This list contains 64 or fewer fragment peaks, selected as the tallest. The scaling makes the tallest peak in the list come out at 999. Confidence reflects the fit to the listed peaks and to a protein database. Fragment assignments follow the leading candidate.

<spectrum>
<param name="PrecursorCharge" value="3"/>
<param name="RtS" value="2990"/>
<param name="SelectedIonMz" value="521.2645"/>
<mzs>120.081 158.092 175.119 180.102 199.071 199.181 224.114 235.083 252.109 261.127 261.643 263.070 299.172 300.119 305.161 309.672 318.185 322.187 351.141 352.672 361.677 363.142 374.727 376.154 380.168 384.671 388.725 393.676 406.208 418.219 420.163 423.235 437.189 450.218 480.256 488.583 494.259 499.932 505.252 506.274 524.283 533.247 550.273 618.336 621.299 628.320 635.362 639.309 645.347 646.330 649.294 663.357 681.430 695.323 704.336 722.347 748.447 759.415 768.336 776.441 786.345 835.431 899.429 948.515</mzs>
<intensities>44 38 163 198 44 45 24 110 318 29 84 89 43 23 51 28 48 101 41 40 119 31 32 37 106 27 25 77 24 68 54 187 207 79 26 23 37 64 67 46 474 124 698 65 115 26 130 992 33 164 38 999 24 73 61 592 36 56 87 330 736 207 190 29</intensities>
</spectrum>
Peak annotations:
imm(F): 120.081
y1-NH3: 158.092
y1: 175.119
a2: 224.114
b2-NH3: 235.083
b2: 252.109
LM[Oxidation] internal: 261.127
M[Oxidation]D internal: 263.070
QGL internal: 299.172
y2-NH3: 305.161
y2: 322.187
y6-CH4SO²⁺: 361.677
b3-NH3: 363.142
LM[Oxidation]D internal: 376.154
b3: 380.168
y6-H2O²⁺: 384.671
b7²⁺: 388.725
y6²⁺: 393.676
y3-NH3: 406.208
y7-CH4SO²⁺: 418.219
b4-NH3: 420.163
y3: 423.235
b4: 437.189
y7²⁺: 450.218
precursor-CH4SO³⁺: 499.932
y4-H2O: 506.274
y4: 524.283
b5-NH3: 533.247
b5: 550.273
y5-H2O: 621.299
a6: 635.362
y5: 639.309
b6-H2O: 645.347
b6-NH3: 646.330
b6: 663.357
y6-CH4SO: 722.347
a7: 748.447
b7-NH3: 759.415
y6-H2O: 768.336
b7: 776.441
y6: 786.345
y7-CH4SO: 835.431
y7: 899.429
y8-CH4SO: 948.515
ID: NHQGLLLM[Oxidation]DTTFR 99%
Modified residues: oxidation on M8
Chemical formula: C67H108N20O21S
Monoisotopic mass: 1560.7719 Da
Precursor mass error: -0.1 ppm
Matched intensity: 89%
Bond coverage: 11 of 12
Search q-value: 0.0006

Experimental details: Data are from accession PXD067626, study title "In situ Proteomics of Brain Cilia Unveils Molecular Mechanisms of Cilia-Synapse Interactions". Source organism: Mus musculus. Conditions of this sample: extract: streptavidin-enriched biotinylated proteins; fraction: fraction 3. The peptides come from proteins digested with trypsin. The peptide ions were fragmented by HCD.